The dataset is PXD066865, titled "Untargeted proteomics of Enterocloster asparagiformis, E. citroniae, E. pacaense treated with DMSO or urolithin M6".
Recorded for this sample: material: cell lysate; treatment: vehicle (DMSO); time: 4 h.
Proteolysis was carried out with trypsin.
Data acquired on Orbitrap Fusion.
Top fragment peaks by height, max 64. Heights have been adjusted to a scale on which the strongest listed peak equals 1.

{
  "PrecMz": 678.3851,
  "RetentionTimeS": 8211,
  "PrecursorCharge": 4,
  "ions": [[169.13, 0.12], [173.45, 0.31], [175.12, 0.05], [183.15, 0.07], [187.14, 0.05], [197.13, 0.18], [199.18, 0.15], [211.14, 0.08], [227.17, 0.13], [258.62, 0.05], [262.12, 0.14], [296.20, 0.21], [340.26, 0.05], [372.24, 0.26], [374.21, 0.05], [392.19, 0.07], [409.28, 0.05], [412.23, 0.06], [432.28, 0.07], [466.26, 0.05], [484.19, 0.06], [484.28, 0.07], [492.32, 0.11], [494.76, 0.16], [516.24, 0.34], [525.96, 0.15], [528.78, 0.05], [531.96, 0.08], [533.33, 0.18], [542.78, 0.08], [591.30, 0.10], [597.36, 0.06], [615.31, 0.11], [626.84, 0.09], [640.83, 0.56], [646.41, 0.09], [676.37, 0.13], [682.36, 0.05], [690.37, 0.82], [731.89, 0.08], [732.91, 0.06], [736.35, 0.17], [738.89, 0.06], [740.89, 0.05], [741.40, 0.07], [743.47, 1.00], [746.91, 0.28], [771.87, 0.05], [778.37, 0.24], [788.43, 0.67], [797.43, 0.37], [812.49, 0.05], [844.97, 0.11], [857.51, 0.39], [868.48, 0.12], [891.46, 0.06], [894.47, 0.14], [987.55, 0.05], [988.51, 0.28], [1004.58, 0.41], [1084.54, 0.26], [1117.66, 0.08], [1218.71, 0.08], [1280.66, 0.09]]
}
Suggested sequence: GVVDHYKGEVPVVITIFNPLTTAIK
Reliability: high
Theoretical neutral mass: 2709.5105 Da; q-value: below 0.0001; Organism: Enterocloster citroniae
Annotated peaks: 169.13 internal VP-CO | 183.15 internal PL-CO | 197.13 internal VP | 211.14 internal PL | 262.12 internal FN | 296.20 internal VPV | 372.24 y7++ | 409.28 internal PVVI | 432.28 y4 | 484.28 internal PLTTA | 531.96 b15+++ | 533.33 y5 | 542.78 b10++ | 591.30 b11++ | 597.36 internal PLTTAI | 640.83 b12++ | 646.41 y6 | 690.37 b13++ | 743.47 y7 | 746.91 b14++ | 788.43 b15-H2O++ | 797.43 b15++ | 844.97 b16-H2O++ | 857.51 y8 | 987.55 y9-NH3 | 1004.58 y9 | 1084.54 b10 | 1117.66 y10 | 1218.71 y11 | 1280.66 b12